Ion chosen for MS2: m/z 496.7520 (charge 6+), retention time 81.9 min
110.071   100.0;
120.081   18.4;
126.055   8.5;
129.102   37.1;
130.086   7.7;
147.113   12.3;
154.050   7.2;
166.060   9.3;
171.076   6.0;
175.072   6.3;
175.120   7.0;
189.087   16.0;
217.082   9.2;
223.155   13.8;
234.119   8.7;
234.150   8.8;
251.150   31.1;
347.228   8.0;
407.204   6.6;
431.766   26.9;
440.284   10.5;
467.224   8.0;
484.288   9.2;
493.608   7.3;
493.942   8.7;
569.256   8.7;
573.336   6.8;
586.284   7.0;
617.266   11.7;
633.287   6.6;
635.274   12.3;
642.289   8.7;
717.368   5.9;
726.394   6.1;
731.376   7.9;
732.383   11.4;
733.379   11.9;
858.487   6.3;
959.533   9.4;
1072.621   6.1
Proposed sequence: SELHPDHHTTQVDPTAHLTFNLHLSK
Conf.: 90%
Modified residues: none
Molecular formula: C131H199N39O41
Monoisotopic mass: 2974.4686 Da
Error: -0.1 ppm
Share of listed intensity explained: 67%
Backbone bonds with an ion: 10 of 25
From protein: Elongator complex protein 5 (Elp5, Q99L85)
Taxon: Mus musculus
Order not fixed by the main ion series: S1-E2, L3-H4, P5-Q11, V12-D13, P14-H17, F20-L22, L24-S25
Peaks accounted for: 110.071 is Imm-H, 129.102 is y1-H2O, 251.150 is internal-LH, 120.081 is Imm-F, 189.087 is a2, 223.155 is internal-LH-CO, 147.113 is y1, 959.533 is y8, 217.082 is b2, 484.288 is y4, 493.942 is y13+++ iso1, 234.119 is b4++, 642.289 is b11++, 569.256 is b10-H2O++, 347.228 is y3, 467.224 is b4, 130.086 is y1-NH3, 493.608 is y13+++, 633.287 is b11-H2O++, 407.204 is internal-PTAH, 858.487 is y7, 1072.621 is y9

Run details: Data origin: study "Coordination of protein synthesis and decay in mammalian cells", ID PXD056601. Sample species: Mus musculus. Enzyme: trypsin. How were the spectra acquired? On Orbitrap Exploris 480, using HCD.